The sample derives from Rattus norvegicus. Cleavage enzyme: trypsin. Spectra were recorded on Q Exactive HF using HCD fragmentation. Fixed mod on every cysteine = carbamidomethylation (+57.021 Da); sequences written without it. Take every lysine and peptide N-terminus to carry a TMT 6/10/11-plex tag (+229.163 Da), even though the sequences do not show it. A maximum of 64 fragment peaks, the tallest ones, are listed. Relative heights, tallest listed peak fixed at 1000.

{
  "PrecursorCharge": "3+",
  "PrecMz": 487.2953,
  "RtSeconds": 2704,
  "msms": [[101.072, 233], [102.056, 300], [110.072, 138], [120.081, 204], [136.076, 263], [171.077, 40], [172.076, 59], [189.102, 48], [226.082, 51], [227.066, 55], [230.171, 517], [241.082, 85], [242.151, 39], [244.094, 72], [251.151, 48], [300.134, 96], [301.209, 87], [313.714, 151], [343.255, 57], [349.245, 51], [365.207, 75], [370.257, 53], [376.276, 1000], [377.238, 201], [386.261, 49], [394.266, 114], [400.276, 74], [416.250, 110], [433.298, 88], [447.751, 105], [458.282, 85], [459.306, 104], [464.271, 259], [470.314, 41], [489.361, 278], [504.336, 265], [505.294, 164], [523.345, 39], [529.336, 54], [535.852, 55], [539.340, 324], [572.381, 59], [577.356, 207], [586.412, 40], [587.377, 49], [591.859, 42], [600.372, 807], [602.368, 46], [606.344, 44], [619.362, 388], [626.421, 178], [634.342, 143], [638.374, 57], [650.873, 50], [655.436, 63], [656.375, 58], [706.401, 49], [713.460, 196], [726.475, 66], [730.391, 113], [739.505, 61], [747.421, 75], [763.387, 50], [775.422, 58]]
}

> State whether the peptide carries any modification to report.
The answer is no.

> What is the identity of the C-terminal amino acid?
Lysine [K].

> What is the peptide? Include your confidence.
WALLQDQK [almost certain, 98%]

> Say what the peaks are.
| m/z | ion |
|---|---|
| 376.276 | y1 |
| 504.336 | y2 |
| 619.362 | y3 |
| 747.421 | y4 |
| 416.250 | b1 |
| 600.372 | b3 |
| 713.460 | b4 |
| 730.391 | y4-NH3 |
| 365.207 | y4-H2O++ |
| 572.381 | a3 |
| 101.072 | imm Q |
| 230.171 | tag ion |